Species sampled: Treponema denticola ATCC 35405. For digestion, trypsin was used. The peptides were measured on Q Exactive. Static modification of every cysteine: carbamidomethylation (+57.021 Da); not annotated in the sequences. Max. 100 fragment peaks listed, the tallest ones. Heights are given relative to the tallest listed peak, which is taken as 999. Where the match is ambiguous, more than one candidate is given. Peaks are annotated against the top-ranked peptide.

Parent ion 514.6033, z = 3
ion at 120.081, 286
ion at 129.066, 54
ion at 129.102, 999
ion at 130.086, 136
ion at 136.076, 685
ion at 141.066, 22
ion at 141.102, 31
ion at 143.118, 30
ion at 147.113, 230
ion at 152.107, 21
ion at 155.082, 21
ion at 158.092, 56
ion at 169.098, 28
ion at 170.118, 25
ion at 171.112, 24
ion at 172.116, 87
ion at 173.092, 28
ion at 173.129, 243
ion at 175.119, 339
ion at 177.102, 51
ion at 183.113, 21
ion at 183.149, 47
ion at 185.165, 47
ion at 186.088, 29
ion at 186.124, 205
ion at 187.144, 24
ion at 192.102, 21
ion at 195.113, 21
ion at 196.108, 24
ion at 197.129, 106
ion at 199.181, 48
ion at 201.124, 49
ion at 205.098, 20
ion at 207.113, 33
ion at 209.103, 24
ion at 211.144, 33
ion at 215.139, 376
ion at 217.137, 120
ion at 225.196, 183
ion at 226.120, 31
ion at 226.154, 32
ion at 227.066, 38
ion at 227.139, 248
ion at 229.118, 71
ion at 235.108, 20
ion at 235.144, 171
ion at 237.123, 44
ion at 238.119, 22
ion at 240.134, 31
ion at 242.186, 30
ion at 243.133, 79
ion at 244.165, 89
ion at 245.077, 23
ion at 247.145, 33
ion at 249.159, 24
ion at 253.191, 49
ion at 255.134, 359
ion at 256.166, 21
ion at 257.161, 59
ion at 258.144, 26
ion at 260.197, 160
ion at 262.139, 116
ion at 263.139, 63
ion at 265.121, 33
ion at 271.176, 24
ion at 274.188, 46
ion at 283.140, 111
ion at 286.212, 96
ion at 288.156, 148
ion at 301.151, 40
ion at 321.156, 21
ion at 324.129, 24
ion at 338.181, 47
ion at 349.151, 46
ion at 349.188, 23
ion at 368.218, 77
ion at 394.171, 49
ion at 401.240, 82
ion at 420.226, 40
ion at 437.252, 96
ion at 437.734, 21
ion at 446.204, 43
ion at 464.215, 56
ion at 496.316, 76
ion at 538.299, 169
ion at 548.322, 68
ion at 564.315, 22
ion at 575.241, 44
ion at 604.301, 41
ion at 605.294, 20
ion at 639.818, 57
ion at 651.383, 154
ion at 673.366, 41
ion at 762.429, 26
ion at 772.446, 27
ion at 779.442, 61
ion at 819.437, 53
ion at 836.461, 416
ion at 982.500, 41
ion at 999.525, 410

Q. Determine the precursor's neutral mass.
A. (m/z − 1.00728) × 3 = 1540.788 Da.

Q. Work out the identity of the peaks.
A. 136.076 -> immonium Y; 158.092 -> y1-NH3; 175.119 -> y1; 215.139 -> a2; 243.133 -> b2; 257.161 -> y2-NH3; 263.139 -> b5-H2O++; 274.188 -> y2; 301.151 -> internal DGK; 349.151 -> internal YGQ; 349.188 -> internal GKY; 420.226 -> y3-NH3; 437.252 -> y3; 464.215 -> internal DGKY; 538.299 -> y4; 564.315 -> y9++; 651.383 -> y5; 779.442 -> y6; 819.437 -> y7-NH3; 836.461 -> y7; 982.500 -> y8-NH3; 999.525 -> y8

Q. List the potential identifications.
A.
1. LEDGKYGQLTYVR, probability 99%

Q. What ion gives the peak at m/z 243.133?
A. What appears at m/z 243.133 is b2, namely the first 2 residues (LE), charge 1+.

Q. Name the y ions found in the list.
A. y1, y2, y3, y4, y5, y6, y7, y8 and y9.

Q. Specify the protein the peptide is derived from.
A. Elongation factor G 2 (fusA2, Q73NV3), residues 315 to 327.

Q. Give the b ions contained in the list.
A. b2.